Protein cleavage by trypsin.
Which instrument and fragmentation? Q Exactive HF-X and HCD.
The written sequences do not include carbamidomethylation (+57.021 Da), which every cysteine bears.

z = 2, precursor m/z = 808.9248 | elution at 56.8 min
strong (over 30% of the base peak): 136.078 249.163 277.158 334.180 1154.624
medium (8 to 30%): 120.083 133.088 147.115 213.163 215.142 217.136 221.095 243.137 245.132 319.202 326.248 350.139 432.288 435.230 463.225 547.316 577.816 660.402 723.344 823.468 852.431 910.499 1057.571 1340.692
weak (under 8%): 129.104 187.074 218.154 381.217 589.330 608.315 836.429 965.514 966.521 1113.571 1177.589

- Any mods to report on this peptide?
  None.

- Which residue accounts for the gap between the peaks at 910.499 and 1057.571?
  The gap is 147.072, which matches phenylalanine (F), residue mass 147.068.

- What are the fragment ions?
  y1+ +K: 147.115
y2+ +A: 218.154
y3+ +T: 319.202
y4+ +I: 432.288
y5+ +D: 547.316
y6+ +I: 660.402
y7+ +Y: 823.468
y8+ +S: 910.499
y9+ +F: 1057.571
y10+ +P: 1154.624
y10++: 577.816
y12+ +GE: 1340.692
b2+ +IY: 277.158
b3+ +G: 334.180
b4+ +E: 463.225
y1-H2O+: 129.104
a2+: 249.163
a4+: 435.230
int. GE: 187.074
int. IT: 215.142
int. PF-CO: 217.136
int. YG: 221.095
int. PF: 245.132
int. YGE: 350.139
int. PFSYI: 608.315
int. PFSYID: 723.344
F immonium: 120.083
Y immonium: 136.078

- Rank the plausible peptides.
  IYGEPFSYIDITAK
Confidence: near certain
Lower-ranked matches: n/a